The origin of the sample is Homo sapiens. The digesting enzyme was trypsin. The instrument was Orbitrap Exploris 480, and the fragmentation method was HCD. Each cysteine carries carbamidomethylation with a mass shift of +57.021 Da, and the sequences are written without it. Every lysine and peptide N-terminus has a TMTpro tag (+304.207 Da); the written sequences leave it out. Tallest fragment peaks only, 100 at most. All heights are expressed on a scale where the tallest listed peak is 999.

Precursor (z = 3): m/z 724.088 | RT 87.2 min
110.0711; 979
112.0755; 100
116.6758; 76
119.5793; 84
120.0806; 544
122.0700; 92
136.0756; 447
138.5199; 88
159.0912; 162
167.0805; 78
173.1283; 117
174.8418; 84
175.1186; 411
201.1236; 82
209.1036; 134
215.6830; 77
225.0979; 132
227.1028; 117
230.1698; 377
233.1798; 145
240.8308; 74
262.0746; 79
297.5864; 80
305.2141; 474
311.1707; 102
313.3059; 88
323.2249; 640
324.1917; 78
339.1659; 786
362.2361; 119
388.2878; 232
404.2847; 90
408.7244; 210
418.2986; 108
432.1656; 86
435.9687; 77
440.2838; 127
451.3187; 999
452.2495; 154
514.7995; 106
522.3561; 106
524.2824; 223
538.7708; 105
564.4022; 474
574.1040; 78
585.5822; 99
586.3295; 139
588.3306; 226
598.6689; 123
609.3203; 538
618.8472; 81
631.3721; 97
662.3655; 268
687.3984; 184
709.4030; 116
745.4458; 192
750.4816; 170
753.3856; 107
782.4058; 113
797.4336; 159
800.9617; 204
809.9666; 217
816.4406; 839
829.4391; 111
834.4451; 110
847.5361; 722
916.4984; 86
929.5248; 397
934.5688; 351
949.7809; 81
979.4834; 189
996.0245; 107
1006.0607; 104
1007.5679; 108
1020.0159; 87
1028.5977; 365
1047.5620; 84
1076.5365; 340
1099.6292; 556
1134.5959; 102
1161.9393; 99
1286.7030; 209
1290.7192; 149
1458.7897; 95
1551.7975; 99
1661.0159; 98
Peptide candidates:
  GPEVQ(+0.98)LVAHSPWLK (high)
PTMs: deamidation on Q5
Chemical formula: C89[13C]14H162N20[15N]4O26
Theoretical neutral mass: 2169.2443 Da
Explained intensity: 40%
Backbone bonds with an ion: 12 of 13
Residues whose order the peaks leave open: P2-E3
Fragment annotation:
110.0711 imm(H)
159.0912 imm(W)
305.2141 tag ion
362.2361 b1
451.3187 y1
564.4022 y2
588.3306 b3
618.8472 b9++
662.3655 b10++
687.3984 b4
750.4816 y3
816.4406 b5
847.5361 y4
929.5248 b6
934.5688 y5
1028.5977 b7
1099.6292 b8